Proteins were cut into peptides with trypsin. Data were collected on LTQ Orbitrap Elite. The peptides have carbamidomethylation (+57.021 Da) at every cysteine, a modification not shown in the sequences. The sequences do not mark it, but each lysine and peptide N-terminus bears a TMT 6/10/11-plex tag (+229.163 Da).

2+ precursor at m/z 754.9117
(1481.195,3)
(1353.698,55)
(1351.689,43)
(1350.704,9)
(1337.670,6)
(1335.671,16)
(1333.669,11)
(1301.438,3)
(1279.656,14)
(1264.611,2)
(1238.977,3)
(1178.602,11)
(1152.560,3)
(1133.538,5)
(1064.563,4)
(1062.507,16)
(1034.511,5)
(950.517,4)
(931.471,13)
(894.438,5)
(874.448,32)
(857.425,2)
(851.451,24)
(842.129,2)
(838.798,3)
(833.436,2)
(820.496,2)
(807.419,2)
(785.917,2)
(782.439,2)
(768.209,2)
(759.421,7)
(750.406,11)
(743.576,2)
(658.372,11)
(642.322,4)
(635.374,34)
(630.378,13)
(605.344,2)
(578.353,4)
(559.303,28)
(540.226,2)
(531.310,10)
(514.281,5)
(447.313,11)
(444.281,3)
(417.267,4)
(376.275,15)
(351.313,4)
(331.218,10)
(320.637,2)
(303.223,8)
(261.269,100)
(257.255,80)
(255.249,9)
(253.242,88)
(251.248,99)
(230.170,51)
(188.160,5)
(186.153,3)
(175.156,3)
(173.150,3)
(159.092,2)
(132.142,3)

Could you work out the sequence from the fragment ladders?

The precursor m/z of 754.9117 at charge 2+ translates to a neutral mass of 1507.809 Da.

The y-ion series, read from the C-terminus, with a start of 19.018 (water plus a proton):
y1 376.275: +357.257 = K(+229.16)
y2 447.313: +71.038 = A
y3 578.353: +131.040 = M
y4 635.374: +57.021 = G
y5 750.406: +115.032 = D
y6 851.451: +101.045 = T
y7 950.517: +99.066 = V
y8 1064.563: +114.046 = N
y9 1178.602: +114.039 = N
Last y ion to whole peptide (MH+): 330.21 = T with the terminal +229.16

b ladder from the N-terminus, baseline proton = 1.007:
b1 331.218: +330.211 = T with the terminal +229.16
b3 559.303: +228.085 = a gap that may be M + P, or N + N (this step gives no order)
b4 658.372: +99.069 = V
b5 759.421: +101.049 = T
b6 874.448: +115.027 = D
b7 931.471: +57.023 = G
b8 1062.507: +131.036 = M
b9 1133.538: +71.031 = A
How far from the last b ion to MH+ minus water? 357.27 = K(+229.16)

Result: TNNVTDGMAK, 1507.807 Da (calculated).

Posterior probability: 99%
Fragment annotation: 230.170 intact tag, 303.223 a1, 331.218 b1, 376.275 y1, 417.267 a2, 447.313 y2, 531.310 a3, 559.303 b3, 578.353 y3, 630.378 a4, 635.374 y4, 658.372 b4, 750.406 y5, 759.421 b5, 833.436 y6-18, 851.451 y6, 857.425 b6-17, 874.448 b6, 931.471 b7, 950.517 y7, 1034.511 a8, 1062.507 b8, 1064.563 y8, 1133.538 b9, 1178.602 y9